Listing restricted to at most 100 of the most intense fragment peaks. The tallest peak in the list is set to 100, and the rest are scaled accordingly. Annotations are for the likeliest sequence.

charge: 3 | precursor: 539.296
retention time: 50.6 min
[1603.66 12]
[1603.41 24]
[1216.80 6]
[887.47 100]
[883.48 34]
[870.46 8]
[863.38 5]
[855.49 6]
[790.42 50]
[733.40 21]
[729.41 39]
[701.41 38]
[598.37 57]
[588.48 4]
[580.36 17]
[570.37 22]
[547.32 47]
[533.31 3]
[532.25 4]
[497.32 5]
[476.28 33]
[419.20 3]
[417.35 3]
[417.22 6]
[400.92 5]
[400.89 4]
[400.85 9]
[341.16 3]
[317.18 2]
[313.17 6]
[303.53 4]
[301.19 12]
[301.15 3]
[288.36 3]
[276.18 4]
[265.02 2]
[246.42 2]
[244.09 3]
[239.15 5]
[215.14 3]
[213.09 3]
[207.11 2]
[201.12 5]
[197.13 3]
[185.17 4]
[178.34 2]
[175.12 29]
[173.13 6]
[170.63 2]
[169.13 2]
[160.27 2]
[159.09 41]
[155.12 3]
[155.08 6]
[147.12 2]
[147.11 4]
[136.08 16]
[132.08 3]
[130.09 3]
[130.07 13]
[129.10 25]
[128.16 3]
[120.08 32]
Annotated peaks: b2-NH3++ = 120.08, int PG = 155.08, immonium W = 159.09, y1 = 175.12, int TL-H2O = 197.13, int TL = 215.14, b2-NH3 = 239.15, int PGW = 341.16, y4 = 476.28, b4 = 497.32, y5 = 547.32, a5 = 570.37, b5-H2O = 580.36, b5 = 598.37, a6 = 701.41, b6 = 729.41, y6 = 733.40, y7 = 790.42, a8 = 855.49, b8 = 883.48, y8 = 887.47
Match: VRIQTMPGWASTLR
Estimated confidence: 99%
Theoretical neutral mass: 1614.8664 Da | Cleavages seen: 8 of 13 | From protein: Phosphate carrier protein, mitochondrial (G4V6T6) | Location: 138-151 | Neutral mass: 1614.866 Da

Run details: The sample is from Schistosoma mansoni. The enzyme used for digestion was trypsin.